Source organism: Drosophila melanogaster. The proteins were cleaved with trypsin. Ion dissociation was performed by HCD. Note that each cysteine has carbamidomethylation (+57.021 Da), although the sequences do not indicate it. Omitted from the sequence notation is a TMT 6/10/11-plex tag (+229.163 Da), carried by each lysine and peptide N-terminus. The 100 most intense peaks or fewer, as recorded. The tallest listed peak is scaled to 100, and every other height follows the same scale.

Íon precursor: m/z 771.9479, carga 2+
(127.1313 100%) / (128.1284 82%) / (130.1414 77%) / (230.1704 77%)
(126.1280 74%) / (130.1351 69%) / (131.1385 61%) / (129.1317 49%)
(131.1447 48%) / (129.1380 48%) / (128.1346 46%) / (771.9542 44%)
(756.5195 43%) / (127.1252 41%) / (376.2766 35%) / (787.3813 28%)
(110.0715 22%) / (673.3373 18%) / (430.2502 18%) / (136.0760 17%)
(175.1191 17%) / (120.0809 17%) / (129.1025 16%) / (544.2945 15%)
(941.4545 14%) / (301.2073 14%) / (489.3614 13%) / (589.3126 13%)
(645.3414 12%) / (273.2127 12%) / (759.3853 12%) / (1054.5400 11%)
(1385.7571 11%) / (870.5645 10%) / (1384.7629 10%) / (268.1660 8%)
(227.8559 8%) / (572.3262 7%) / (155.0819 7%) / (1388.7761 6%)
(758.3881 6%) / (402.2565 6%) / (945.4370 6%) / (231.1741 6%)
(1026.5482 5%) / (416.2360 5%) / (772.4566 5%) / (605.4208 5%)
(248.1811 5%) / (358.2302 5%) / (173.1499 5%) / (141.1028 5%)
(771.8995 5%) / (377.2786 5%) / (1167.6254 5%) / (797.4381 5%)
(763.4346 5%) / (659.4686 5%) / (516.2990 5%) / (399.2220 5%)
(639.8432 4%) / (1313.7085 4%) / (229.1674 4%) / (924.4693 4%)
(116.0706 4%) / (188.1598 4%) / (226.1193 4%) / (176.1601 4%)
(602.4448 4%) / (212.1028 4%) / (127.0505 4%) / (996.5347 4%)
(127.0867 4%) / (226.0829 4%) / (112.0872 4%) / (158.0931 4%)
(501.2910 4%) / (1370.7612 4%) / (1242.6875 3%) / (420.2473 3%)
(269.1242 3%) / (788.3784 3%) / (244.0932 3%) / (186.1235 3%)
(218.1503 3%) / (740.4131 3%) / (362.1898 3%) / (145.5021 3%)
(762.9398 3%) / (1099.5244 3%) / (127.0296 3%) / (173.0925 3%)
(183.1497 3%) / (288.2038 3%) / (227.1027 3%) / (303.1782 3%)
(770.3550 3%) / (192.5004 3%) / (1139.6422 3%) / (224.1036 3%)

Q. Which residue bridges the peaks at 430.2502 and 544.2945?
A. The peaks are 114.0443 apart, matching asparagine (N) with residue mass 114.0429.

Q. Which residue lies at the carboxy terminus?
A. K (lysine).

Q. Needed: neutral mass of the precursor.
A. Applying (m/z − 1.00728) × 2 yields 1541.881 Da.

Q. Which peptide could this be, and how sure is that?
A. AENENPGLIK
Confidence: firm

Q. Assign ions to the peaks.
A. 126.1280 (tag reporter); 127.1252 (tag reporter); 127.1313 (tag reporter); 128.1284 (tag reporter); 128.1346 (tag reporter); 129.1317 (tag reporter); 129.1380 (tag reporter); 130.1351 (tag reporter); 130.1414 (tag reporter); 131.1385 (tag reporter); 131.1447 (tag reporter); 230.1704 (tag ion); 231.1741 (tag ion iso1); 268.1660 (int(PGL)); 269.1242 (int(NPG)); 273.2127 (a1); 301.2073 (b1); 376.2766 (y1); 377.2786 (y1 iso1); 402.2565 (a2); 430.2502 (b2); 489.3614 (y2); 516.2990 (a3); 544.2945 (b3); 602.4448 (y3); 645.3414 (a4); 659.4686 (y4); 673.3373 (b4); 756.5195 (y5); 759.3853 (a5); 762.9398 (prec-H2O++); 763.4346 (prec-NH3++); 771.9542 (prec++); 772.4566 (prec++ iso1); 787.3813 (b5); 788.3784 (b5 iso1); 870.5645 (y6); 941.4545 (b7); 1026.5482 (a8); 1054.5400 (b8); 1167.6254 (b9); 1242.6875 (y9)

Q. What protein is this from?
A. PAT complex subunit CCDC47 (CG17593, Q8SZL8), residues 192 to 201; it is shared, with other genes numbering 1.

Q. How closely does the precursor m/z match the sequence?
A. The calculated value is m/z 771.9482, and the resulting error is -0.4 ppm.

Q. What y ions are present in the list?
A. y1, y2, y3, y4, y5, y6 and y9.